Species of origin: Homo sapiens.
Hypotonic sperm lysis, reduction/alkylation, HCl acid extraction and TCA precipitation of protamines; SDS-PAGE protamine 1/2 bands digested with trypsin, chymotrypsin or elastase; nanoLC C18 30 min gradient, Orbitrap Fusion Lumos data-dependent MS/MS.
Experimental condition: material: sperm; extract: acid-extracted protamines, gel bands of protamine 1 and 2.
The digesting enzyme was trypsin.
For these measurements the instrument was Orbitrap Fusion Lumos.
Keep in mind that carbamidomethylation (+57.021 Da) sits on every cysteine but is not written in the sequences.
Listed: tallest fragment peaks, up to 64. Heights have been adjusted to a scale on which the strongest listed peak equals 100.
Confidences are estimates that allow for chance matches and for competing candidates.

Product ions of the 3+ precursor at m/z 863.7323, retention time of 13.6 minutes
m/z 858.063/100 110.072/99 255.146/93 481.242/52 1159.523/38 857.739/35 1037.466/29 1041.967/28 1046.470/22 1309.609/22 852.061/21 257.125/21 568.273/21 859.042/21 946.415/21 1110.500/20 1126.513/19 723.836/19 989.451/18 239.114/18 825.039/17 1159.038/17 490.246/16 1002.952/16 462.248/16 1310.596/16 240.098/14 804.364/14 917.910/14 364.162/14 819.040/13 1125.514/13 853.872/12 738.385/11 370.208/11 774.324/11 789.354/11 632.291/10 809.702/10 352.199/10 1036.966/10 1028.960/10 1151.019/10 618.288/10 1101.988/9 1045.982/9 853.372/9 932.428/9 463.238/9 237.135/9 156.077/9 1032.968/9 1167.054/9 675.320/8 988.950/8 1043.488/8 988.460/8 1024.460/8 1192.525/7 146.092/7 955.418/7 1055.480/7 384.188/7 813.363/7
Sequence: QQLHGQEQGHHGQEEQGLSPEHV
Certainty: 0.90
PTMs: none
Monoisotopic mass: 2588.1752 Da
Precursor mass error: -0.1 ppm
Share of listed intensity explained: 75%
Bond coverage: 10 of 22
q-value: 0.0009
From protein: Protamine-2 (PRM2, P04554)
Location: 19-41
Precursor neutral mass: 2588.175 Da
Matched peaks: imm H 110.072, y2-H2O 237.135, b2-H2O 239.114, b2-NH3 240.098, y2 255.146, b2 257.125, b3-H2O 352.199, internal PEH 364.162, b3 370.208, y3 384.188, y4 481.242, b4-NH3 490.246, y5 568.273, y11-NH3 2+ 618.288, b11-NH3 2+ 632.291, b6-NH3 675.320, y13 2+ 723.836, y7 738.385, b14-NH3 2+ 789.354, b7-NH3 804.364, b15-H2O 2+ 853.372, b15-NH3 2+ 853.872, precursor-H2O 3+ 857.739, precursor-NH3 3+ 858.063, b8-NH3 932.428, b17-NH3 2+ 946.415, b9-H2O 988.460, b9-NH3 989.451, b18-NH3 2+ 1002.952, y19-H2O 2+ 1032.968, y19 2+ 1041.967, b19-H2O 2+ 1045.982, b19-NH3 2+ 1046.470, y20-NH3 2+ 1101.988, y20 2+ 1110.500, b10-H2O 1125.514, b10-NH3 1126.513, b21-NH3 2+ 1159.523, y12 1309.609